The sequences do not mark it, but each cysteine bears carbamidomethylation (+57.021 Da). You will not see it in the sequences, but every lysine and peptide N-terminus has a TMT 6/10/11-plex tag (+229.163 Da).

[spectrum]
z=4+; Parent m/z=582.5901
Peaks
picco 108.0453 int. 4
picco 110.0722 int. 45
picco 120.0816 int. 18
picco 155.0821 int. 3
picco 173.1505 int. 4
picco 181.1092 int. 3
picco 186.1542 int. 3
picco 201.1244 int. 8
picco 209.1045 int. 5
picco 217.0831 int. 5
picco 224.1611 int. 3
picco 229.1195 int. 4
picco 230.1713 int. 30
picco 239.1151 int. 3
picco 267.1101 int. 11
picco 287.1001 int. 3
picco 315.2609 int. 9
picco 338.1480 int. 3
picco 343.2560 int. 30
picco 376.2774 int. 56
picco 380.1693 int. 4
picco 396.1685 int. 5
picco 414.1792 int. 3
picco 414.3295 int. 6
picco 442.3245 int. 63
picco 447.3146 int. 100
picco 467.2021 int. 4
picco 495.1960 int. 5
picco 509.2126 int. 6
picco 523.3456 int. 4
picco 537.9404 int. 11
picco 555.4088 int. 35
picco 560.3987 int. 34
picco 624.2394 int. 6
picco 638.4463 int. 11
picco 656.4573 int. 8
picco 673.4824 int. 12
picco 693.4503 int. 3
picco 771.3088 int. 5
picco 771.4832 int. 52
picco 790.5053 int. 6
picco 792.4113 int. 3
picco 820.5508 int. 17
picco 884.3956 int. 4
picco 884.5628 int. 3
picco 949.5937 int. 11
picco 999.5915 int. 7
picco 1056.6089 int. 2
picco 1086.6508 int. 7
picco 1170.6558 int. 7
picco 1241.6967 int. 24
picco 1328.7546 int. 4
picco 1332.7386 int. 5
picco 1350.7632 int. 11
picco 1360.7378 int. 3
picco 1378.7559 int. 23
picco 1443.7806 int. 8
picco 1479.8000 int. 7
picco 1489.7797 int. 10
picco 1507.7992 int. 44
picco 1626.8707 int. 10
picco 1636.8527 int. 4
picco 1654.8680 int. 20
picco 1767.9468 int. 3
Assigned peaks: 376.28 (y1+ +K) | 447.31 (y2+ +A) | 224.16 (y2++) | 560.40 (y3+ +I) | 673.48 (y4+ +L) | 820.55 (y5+ +F) | 949.59 (y6+ +E) | 1086.65 (y7+ +H) | 1328.75 (y10+ +GNA) | 1443.78 (y11+ +D) | 343.26 (b1+ +L) | 442.32 (b2+ +V) | 555.41 (b3+ +I) | 656.46 (b4+ +T) | 771.48 (b5+ +D) | 884.56 (b6+ +L) | 999.59 (b7+ +D) | 1056.61 (b8+ +G) | 1170.66 (b9+ +N) | 1241.70 (b10+ +A) | 1378.76 (b11+ +H) | 1507.80 (b12+ +E) | 1654.87 (b13+ +F) | 1767.95 (b14+ +L) | 638.45 (b4-H2O+) | 1360.74 (b11-H2O+) | 1489.78 (b12-H2O+) | 1636.85 (b13-H2O+) | 315.26 (a1+) | 414.33 (a2+) | 1350.76 (a11+) | 1479.80 (a12+) | 1626.87 (a13+) | 181.11 (AH-CO internal) | 201.12 (DL-CO internal) | 209.10 (AH internal) | 217.08 (TD internal) | 229.12 (DL internal) | 239.12 (HE-CO internal) | 267.11 (HE internal) | 287.10 (DGN internal) | 338.15 (AHE internal) | 380.17 (GNAH internal) | 396.17 (HEF-H2O internal) | 414.18 (HEF internal) | 110.07 (imm. H) | 120.08 (imm. F) | 230.17 (tag ion)
Call: LVITDLDGNAHEFLIAK
Confidence: 99%
Modified residues: only the fixed ones; Formula: C101[13C]8H177N23[15N]2O30; Cleavages seen: 16 of 16; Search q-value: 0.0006; Taxon: Cupriavidus necator

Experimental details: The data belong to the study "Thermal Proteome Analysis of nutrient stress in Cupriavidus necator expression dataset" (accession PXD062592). Sampled organism(s): Cupriavidus necator H16. The sample: strain: H16; material: cells. Enzyme: trypsin. Measured on Q Exactive. The peak lists were processed by MaxQuant, which moves fragments of known charge to their 1+ m/z.